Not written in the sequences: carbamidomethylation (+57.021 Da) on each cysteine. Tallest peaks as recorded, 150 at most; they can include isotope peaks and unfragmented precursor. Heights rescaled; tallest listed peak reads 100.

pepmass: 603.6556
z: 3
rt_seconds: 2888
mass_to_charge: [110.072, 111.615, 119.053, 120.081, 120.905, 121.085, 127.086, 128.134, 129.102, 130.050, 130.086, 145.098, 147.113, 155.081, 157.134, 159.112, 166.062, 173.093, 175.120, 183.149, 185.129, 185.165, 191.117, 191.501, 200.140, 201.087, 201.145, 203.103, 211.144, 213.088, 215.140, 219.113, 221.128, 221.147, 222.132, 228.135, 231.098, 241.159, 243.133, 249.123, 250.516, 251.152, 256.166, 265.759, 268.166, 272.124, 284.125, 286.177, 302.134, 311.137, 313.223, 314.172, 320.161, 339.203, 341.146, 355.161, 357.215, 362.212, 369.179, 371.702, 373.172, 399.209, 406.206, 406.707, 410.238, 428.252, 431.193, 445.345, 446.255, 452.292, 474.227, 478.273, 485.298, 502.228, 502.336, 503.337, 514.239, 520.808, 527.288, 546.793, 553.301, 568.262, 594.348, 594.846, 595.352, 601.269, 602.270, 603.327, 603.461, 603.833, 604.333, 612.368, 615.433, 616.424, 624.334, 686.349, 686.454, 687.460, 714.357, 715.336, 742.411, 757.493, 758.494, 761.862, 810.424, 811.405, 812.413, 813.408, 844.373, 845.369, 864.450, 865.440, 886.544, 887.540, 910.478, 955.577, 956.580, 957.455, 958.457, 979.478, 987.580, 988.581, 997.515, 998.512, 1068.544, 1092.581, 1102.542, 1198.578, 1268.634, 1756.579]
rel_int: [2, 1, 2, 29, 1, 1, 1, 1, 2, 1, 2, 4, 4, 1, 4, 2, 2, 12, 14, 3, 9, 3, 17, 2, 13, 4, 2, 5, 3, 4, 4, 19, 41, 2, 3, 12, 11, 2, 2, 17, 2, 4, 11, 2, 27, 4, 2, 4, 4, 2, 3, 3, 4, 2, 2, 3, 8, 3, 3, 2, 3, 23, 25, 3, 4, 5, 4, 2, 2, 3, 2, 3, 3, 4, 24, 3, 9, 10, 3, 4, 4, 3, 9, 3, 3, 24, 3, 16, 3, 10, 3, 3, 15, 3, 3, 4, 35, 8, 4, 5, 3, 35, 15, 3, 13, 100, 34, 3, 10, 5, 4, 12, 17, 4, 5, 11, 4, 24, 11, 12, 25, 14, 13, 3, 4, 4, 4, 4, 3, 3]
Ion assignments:
m/z 175.120: y1 +R
m/z 399.209: y3 +SH
m/z 514.239: y4 +N[Deamidated]
m/z 601.269: y5 +S
m/z 714.357: y6 +L
m/z 811.405: y7 +P
m/z 406.206: y7^2+
m/z 910.478: y8 +V
m/z 997.515: y9 +S
m/z 1068.544: y10 +A
m/z 1268.634: y12 +AE
m/z 173.093: b2 +AT
m/z 286.177: b3 +L
m/z 357.215: b4 +A
m/z 428.252: b5 +A
m/z 612.368: b7 +LA
m/z 810.424: y16-17^2+
m/z 155.081: b2-18
m/z 268.166: b3-18
m/z 339.203: b4-18
m/z 410.238: b5-18
m/z 145.098: a2
m/z 256.166: LAA internal
m/z 272.124: AEA internal
m/z 314.172: LAE internal
m/z 110.072: immonium H
m/z 406.707: y7^2+ isotope
m/z 602.270: y5 isotope
m/z 812.413: y7 isotope
m/z 998.512: y9 isotope
Sequence: ATLAALAEASVPLSN[Deamidated]SHR, probability 0.99
Monoisotopic mass: 1807.9428 Da | Mass error: +1.2 ppm | Share of listed intensity explained: 35% | Bond coverage: 15 of 17

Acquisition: This one is from Homo sapiens. Spectra were acquired by HCD fragmentation.